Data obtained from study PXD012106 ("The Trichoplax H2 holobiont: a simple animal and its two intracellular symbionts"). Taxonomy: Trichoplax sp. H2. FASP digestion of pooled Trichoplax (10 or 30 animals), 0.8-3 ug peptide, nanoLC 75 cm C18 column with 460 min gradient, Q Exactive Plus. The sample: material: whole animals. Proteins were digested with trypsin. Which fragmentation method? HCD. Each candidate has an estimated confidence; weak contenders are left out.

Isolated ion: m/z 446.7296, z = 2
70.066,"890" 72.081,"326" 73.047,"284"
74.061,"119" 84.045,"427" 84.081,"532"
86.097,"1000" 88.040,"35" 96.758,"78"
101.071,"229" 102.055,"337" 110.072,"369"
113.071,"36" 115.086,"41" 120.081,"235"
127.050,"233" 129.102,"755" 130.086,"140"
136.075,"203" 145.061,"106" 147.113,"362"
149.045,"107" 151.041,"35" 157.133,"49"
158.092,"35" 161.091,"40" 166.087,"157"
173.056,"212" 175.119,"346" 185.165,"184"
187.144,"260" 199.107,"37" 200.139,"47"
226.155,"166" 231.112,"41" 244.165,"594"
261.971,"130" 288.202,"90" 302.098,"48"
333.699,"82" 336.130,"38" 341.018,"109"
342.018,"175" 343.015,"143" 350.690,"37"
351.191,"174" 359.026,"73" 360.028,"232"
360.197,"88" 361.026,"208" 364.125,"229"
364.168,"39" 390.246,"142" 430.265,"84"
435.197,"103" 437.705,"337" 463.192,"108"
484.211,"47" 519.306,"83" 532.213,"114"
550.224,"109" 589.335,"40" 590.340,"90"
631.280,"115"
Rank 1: (-17.03)-QDHVSVPK
P(correct): 99%
Mods: cyclisation to pyroglutamate on the N-terminus
Molecular formula: C39H61N11O13
Error: -0.4 ppm
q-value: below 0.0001
From protein: Aminopeptidase (TRIADDRAFT_63531, B3RHX6)
Protein positions: 377-384
Precursor neutral mass: 891.445 Da
Order not shown by the fragments: Q1-D2
Assigned peaks:
147.113	y1
244.165	y2
430.265	y4
333.699	y6(2+)
364.125	b3
463.192	b4
550.224	b5
129.102	y1-H2O
130.086	y1-NH3
226.155	y2-H2O
532.213	b5-H2O
631.280	b6-H2O
84.045	a1
336.130	a3
435.197	a4
70.066	immonium P
72.081	immonium V
84.081	immonium K-NH3
88.040	immonium D
101.071	immonium Q
110.072	immonium H